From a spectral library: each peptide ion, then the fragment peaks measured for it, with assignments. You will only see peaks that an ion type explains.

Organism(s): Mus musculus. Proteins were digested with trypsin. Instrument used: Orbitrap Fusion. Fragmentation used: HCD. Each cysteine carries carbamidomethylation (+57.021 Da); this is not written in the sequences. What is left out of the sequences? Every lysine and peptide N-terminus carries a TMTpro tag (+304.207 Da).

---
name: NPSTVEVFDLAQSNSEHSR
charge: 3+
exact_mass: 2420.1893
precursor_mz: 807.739
m_z: [101.071, 102.055, 110.072, 120.081, 175.119, 201.124, 229.119, 262.152, 263.103, 305.216, 399.211, 419.260, 463.710, 508.236, 514.254, 585.332, 603.344, 686.382, 704.392, 729.325, 785.448, 803.461, 816.361, 927.396, 932.505, 944.420, 1015.458, 1031.572, 1128.544, 1243.567, 1293.664, 1373.618, 1390.640]
i: [11, 12, 24, 21, 18, 15, 19, 15, 12, 23, 21, 62, 12, 9, 10, 11, 25, 53, 70, 16, 11, 34, 55, 23, 100, 40, 73, 21, 44, 27, 22, 9, 33]
ion: ["imm Q", "imm E", "imm H", "imm F", "y1", "int. TV", "int. VE", "y2", "int. FD", "cleaved tag", "y3", "b1", "y8-18^2+", "y9^2+", "int. PSTVE", "b3-18", "b3", "b4-18", "b4", "y6", "b5-18", "b5", "y7", "y8-17", "b6", "y8", "y9", "b7", "y10", "y11", "b9", "y12-17", "y12"]
Estimated confidence: 0.99